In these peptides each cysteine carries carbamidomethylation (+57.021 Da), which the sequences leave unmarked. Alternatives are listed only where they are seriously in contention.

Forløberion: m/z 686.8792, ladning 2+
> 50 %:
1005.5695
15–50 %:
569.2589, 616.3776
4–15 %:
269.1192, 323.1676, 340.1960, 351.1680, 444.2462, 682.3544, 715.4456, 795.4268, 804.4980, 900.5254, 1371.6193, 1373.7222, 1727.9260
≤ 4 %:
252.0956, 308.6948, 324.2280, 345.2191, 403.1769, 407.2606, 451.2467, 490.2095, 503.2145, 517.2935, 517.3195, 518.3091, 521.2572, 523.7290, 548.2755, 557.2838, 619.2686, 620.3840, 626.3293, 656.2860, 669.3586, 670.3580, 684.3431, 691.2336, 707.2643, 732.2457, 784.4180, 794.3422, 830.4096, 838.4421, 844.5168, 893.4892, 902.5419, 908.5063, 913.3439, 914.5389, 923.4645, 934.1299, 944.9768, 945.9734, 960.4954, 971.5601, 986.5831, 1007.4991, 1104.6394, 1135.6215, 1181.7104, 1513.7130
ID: GNPVPILIPCHR, very strong, 99%
Chemical formula: C61H101N19O15S | Monoisotopic mass: 1371.7445 Da | Intensity explained: 48% | Source protein: Methylated-DNA--protein-cysteine methyltransferase (MGMT, P16455) | Protein positions: 136-147 | Order taken from the database: G1-P3, P9-R12
Peak identities: y8 = 1005.57; y4 = 569.26; y6 = 795.43; b3 = 269.12; y5 = 682.35; b4-NH3 = 351.17; b8 = 804.50; y9 = 1104.64; y7 = 908.51; PIL internal = 324.23; b3-NH3 = 252.10

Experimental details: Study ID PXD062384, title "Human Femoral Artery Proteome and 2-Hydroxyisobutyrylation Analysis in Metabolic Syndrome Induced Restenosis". The sample was sourced from Homo sapiens. Protease: trypsin. The experiment used timsTOF Pro as its mass spectrometer. Charge deconvolution was applied to those fragments whose charge was readable.